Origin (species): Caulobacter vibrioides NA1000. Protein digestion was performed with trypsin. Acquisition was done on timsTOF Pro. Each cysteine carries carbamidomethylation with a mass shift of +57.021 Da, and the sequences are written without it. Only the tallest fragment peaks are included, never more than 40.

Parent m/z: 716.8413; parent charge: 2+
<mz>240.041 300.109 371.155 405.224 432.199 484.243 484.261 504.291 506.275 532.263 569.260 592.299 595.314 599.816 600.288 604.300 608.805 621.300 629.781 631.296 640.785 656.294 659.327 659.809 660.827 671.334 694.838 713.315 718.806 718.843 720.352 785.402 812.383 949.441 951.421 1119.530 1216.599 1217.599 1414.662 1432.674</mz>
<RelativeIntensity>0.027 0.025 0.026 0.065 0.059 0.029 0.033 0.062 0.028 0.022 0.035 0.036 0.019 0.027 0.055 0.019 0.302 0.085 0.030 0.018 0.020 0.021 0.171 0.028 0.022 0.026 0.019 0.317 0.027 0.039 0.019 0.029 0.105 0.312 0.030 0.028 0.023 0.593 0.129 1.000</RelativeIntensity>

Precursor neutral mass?
M = (m/z − 1.00728) × 2 = 1431.668 Da.

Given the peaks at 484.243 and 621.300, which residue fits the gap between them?
Gap: 137.057 | Match: histidine (H) | Residue mass: 137.059

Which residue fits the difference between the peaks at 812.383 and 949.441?
Gap 137.058: histidine (H), residue mass 137.059.

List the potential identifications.
DTPGIHVSGHPCR (secure, 99%)

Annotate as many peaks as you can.
1432.674	parent
713.315	y6
949.441	y8
608.805	y11 2+
659.327	y12 2+
812.383	y7
621.300	b6
405.224	internal PGIH
504.291	internal PGIHV
432.199	y3
600.288	y11-NH3 2+
569.260	y4
629.781	b12 2+
484.243	b5
371.155	b4
1216.599	y11

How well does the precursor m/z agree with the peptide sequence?
The error is +0.2 ppm relative to the theoretical m/z of 716.8411.